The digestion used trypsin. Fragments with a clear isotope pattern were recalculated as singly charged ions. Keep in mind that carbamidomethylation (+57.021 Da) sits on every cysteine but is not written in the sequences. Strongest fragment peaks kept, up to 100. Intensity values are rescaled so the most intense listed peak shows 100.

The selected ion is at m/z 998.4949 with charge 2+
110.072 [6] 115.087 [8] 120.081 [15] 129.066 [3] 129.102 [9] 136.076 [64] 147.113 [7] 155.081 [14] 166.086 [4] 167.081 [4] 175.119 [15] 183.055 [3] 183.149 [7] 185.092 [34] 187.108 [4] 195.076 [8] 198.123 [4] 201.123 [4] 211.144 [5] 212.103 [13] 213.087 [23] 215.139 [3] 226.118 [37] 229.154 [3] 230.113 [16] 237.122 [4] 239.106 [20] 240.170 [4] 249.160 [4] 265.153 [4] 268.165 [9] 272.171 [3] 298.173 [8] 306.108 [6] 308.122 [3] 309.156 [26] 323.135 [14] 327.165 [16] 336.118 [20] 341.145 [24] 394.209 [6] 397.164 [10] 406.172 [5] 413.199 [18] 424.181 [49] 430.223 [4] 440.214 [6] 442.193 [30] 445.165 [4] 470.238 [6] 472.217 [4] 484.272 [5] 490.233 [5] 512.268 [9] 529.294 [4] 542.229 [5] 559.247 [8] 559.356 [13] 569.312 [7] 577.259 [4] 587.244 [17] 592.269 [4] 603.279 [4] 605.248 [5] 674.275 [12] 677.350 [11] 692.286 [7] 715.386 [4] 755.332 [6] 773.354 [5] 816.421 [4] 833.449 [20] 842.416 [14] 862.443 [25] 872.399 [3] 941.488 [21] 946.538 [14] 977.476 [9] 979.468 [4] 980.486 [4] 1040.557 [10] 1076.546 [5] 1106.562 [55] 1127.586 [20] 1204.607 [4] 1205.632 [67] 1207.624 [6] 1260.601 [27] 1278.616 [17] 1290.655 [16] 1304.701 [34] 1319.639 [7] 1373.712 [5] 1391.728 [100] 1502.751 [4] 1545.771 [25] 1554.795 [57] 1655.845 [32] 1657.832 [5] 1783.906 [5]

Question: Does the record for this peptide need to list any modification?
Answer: No modification to report.

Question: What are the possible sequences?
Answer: DPQTYSVVCLRPLSDVF
Probability correct: 0.99

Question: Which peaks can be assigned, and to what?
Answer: 1391.728 (y12), 1205.632 (y10), 136.076 (imm(Y)), 1554.795 (y13), 1106.562 (y9), 424.181 (b4-H2O), 226.118 (internal PQ), 1304.701 (y11), 185.092 (a2), 1655.845 (y14), 442.193 (b4), 309.156 (internal PQT-H2O), 341.145 (b3), 213.087 (b2), 833.449 (y7), 413.199 (internal PLSD), 587.244 (b5-H2O), 327.165 (internal PQT), 230.113 (internal QT), 120.081 (imm(F)), 323.135 (b3-H2O), 946.538 (y8), 212.103 (internal QT-H2O), 674.275 (b6-H2O), 677.350 (y6), 512.268 (internal PLSDV), 195.076 (b2-H2O), 692.286 (b6), 183.149 (internal PL-CO), 1319.639 (b11), 1373.712 (y12-H2O), 1783.906 (y15), 211.144 (internal PL), 187.108 (internal SV), 529.294 (internal VCLR), 265.153 (y2), 577.259 (internal PQTYS), 198.123 (internal PQ-CO), 201.123 (internal LS), 166.086 (y1), 430.223 (internal CLR), 816.421 (y7-NH3)

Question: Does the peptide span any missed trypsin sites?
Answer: No, none.

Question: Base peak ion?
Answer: m/z 1391.728 represents y12, namely the last 12 residues (SVVCLRPLSDVF), charge 1+.

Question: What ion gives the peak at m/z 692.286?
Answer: m/z 692.286 = b6; the first 6 residues (DPQTYS), charge 1+.